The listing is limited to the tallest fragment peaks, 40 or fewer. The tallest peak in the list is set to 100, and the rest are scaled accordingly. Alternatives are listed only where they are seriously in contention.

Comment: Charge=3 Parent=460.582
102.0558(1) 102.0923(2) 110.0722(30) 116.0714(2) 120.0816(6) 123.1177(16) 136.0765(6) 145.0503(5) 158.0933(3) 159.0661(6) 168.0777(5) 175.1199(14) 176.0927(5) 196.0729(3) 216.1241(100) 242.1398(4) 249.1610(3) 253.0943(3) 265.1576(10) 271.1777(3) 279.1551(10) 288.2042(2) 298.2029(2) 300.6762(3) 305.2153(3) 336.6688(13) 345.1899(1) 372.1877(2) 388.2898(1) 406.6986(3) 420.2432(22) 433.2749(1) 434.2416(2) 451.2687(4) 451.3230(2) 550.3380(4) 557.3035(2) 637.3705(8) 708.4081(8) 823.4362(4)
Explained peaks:
- y1, 175.1199
- y2, 288.2042
- y3, 451.2687
- y4, 550.3380
- y5, 637.3705
- y6, 708.4081
- y7, 823.4362
- b1, 420.2432
- b2, 557.3035
- b2^2, 279.1551
- b3^2, 336.6688
- b4^2, 372.1877
- y1-NH3, 158.0933
- y2-NH3, 271.1777
- y3-NH3, 434.2416
- b5-H2O^2, 406.6986
- internal-HD, 253.0943
- immonium H, 110.0722
- immonium Y, 136.0765
- tag ion, 305.2153
Top hit: [+304.2071]-DHDASVYLR (firm, 99%)
Mods: a TMTpro tag on the N-terminus
Chemical formula: C54[13C]7H95N15[15N]2O19
Theoretical neutral mass: 1378.7166 Da
Share of listed intensity explained: 45%
Bonds covered: 8 of 8
Protein: Sarcosine dehydrogenase, mitochondrial (Sardh, Q99LB7)
Protein positions: 313-321
Order taken from the database: none

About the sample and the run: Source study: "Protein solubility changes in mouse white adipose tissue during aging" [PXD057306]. This one is from Mus musculus. The sample was digested using trypsin. Instrument: Q Exactive HF (fragmentation by HCD).